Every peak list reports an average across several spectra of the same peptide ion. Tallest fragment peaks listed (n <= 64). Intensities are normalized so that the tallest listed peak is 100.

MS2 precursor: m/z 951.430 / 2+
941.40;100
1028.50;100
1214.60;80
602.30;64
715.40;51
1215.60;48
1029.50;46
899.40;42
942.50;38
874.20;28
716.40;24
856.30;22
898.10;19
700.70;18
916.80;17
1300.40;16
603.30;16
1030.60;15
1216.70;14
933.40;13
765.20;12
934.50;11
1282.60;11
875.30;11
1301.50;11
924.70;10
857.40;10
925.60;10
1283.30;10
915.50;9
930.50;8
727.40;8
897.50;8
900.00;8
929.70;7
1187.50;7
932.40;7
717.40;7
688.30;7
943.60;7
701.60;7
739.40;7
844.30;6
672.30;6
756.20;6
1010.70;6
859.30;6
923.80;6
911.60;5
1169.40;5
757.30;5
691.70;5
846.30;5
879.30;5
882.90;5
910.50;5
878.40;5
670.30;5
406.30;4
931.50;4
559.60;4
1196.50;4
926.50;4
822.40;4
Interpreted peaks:
  406.30 y3
  602.30 y5
  715.40 y6
  844.30 y7
  941.40 y8
  1028.50 y9
  1214.60 y10
  765.20 y13²⁺
  688.30 b6
  874.20 b7
  1187.50 b10
  1300.40 b11
  1196.50 y10-H2O
  670.30 b6-H2O
  856.30 b7-H2O
  1169.40 b10-H2O
  1282.60 b11-H2O
  846.30 a7
  933.40 a8
  603.30 y5 M+1
  716.40 y6 M+1
  857.40 b7-H2O M+1
  875.30 b7 M+1
  1029.50 y9 M+1
  1215.60 y10 M+1
  1301.50 b11 M+1
Proposed peptide: C[Pyro-carbamidomethyl]TEEGKWSPELPVC[Carbamidomethyl]AR (very high)
Modifications: cyclised carbamidomethylation on C1 and carbamidomethylation on C14
Calculated mass: 1900.8448 Da
Taxon: Rattus norvegicus

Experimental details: The sample material stems from Rattus norvegicus. For these spectra the fragmentation method was CID. Low-resolution MS/MS; allow 0.5 m/z on fragment masses.